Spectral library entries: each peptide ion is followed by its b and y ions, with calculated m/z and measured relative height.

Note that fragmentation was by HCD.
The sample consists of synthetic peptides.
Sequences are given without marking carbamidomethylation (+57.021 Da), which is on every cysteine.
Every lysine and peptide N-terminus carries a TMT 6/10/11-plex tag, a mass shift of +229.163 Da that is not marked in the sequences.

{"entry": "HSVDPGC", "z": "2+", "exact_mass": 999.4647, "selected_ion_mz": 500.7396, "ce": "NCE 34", "peakList": [[179.048, 45, "y1"], [236.070, 29, "y2"], [333.123, 52, "y3"], [334.682, 26, "b4(2+)"], [367.229, 13, "b1"], [383.208, 4, "b5(2+)"], [411.719, 2, "b6(2+)"], [448.150, 4, "y4"], [454.261, 20, "b2"], [553.330, 11, "b3"], [668.357, 100, "b4"], [822.431, 13, "b6"]]}

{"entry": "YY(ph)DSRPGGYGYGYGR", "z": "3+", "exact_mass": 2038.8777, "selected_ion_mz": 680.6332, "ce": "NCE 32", "peakList": [[175.119, 3, "y1"], [232.140, 1, "y2"], [393.234, 2, "b1"], [452.225, 2, "y4"], [497.715, 15, "b5(2+)"], [523.738, 7, "y10(2+)"], [601.789, 2, "y11(2+)"], [615.289, 1, "y5"], [645.305, 100, "y12(2+)"], [672.310, 6, "y6"], [713.306, 2, "b10(2+)"], [751.290, 45, "b3"], [794.837, 3, "b11(2+)"], [823.348, 5, "b12(2+)"], [824.333, 3, "y14(2+)"], [835.373, 1, "y7"], [838.322, 1, "b4"], [892.395, 2, "y8"], [904.880, 4, "b13(2+)"], [933.390, 5, "b14(2+)"], [949.416, 2, "y9"], [1046.469, 17, "y10"]]}

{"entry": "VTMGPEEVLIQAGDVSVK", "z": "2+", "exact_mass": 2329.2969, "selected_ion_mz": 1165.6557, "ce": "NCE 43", "peakList": [[329.239, 92, "b1"], [376.276, 95, "y1"], [430.286, 100, "b2"], [475.344, 27, "y2"], [561.327, 50, "b3"], [562.376, 47, "y3"], [618.348, 56, "b4"], [661.445, 51, "y4"], [715.401, 2, "b5"], [776.472, 6, "y5"], [833.493, 22, "y6"], [844.444, 30, "b6"], [904.530, 20, "y7"], [973.486, 76, "b7"], [1032.589, 11, "y8"], [1072.555, 43, "b8"], [1145.673, 8, "y9"], [1185.639, 29, "b9"], [1258.757, 6, "y10"], [1298.723, 8, "b10"], [1426.781, 3, "b11"], [1497.818, 3, "b12"]]}

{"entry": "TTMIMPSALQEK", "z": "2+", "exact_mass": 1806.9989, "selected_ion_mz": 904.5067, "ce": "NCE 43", "peakList": [[331.218, 42, "b1"], [376.276, 41, "y1"], [432.266, 83, "b2"], [505.318, 19, "y2"], [563.306, 100, "b3"], [633.377, 14, "y3"], [676.390, 49, "b4"], [746.461, 7, "y4"], [807.431, 17, "b5"], [817.498, 4, "y5"], [991.515, 3, "b7"], [1001.583, 12, "y7"], [1062.552, 2, "b8"], [1132.623, 3, "y8"]]}

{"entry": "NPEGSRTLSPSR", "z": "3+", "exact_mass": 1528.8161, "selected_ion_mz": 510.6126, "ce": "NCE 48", "peakList": [[175.119, 61, "y1"], [180.106, 3, "y3(2+)"], [262.151, 5, "y2"], [344.213, 100, "b1"], [359.204, 25, "y3"], [408.738, 1, "y7(2+)"], [435.735, 9, "b6(2+)"], [441.266, 6, "b2"], [446.236, 31, "y4"], [452.254, 2, "y8(2+)"], [480.765, 13, "y9(2+)"], [486.259, 7, "b7(2+)"], [542.801, 6, "b8(2+)"], [545.286, 2, "y10(2+)"], [559.320, 17, "y5"], [570.308, 17, "b3"], [586.317, 10, "b9(2+)"], [593.812, 10, "y11(2+)"], [627.330, 11, "b4"], [660.367, 18, "y6"], [678.359, 3, "b11(2+)"], [714.362, 6, "b5"]]}

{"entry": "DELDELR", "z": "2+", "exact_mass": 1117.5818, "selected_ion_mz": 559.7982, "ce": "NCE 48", "peakList": [[175.119, 100, "y1"], [288.203, 59, "y2"], [345.197, 50, "b1"], [417.246, 22, "y3"], [474.240, 65, "b2"], [532.273, 4, "y4"], [587.324, 18, "b3"], [645.357, 4, "y5"], [702.351, 58, "b4"], [774.399, 7, "y6"], [831.393, 4, "b5"]]}

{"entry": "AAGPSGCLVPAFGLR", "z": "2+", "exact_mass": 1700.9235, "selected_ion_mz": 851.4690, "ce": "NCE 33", "peakList": [[175.119, 47, "y1"], [288.203, 2, "y2"], [301.207, 100, "b1"], [345.224, 10, "y3"], [372.244, 92, "b2"], [429.266, 65, "b3"], [492.293, 10, "y4"], [526.319, 2, "b4"], [563.330, 4, "y5"], [613.351, 12, "b5"], [637.340, 5, "y12(2+)"], [660.383, 75, "y6"], [665.850, 3, "y13(2+)"], [670.372, 8, "b6"], [701.369, 1, "y14(2+)"], [759.451, 15, "y7"], [830.403, 26, "b7"], [872.535, 11, "y8"], [943.487, 35, "b8"], [1032.566, 5, "y9"], [1042.555, 69, "b9"], [1089.587, 11, "y10"], [1176.619, 4, "y11"], [1210.645, 5, "b11"], [1273.672, 25, "y12"], [1330.694, 32, "y13"], [1357.714, 2, "b12"], [1401.731, 28, "y14"]]}

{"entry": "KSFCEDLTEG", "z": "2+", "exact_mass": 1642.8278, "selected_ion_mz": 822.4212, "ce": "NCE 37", "peakList": [[205.082, 1, "y2"], [306.130, 2, "y3"], [555.805, 9, "b5(2+)"], [587.428, 5, "b1"], [613.318, 100, "b6(2+)"], [669.860, 8, "b7(2+)"], [674.460, 1, "b2"], [720.384, 3, "b8(2+)"], [821.529, 1, "b3"], [1225.629, 5, "b6"]]}

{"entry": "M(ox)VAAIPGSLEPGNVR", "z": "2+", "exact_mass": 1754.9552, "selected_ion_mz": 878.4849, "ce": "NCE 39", "peakList": [[175.119, 32, "y1"], [274.187, 4, "y2"], [377.206, 18, "b1"], [445.252, 2, "y4"], [476.274, 9, "b2"], [542.305, 100, "y5"], [547.311, 13, "b3"], [618.348, 23, "b4"], [671.347, 4, "y6"], [731.432, 12, "b5"], [784.431, 6, "y7"], [871.463, 4, "y8"], [928.485, 4, "y9"], [1025.537, 61, "y10"], [1138.621, 9, "y11"], [1209.659, 9, "y12"], [1280.696, 9, "y13"], [1379.764, 6, "y14"]]}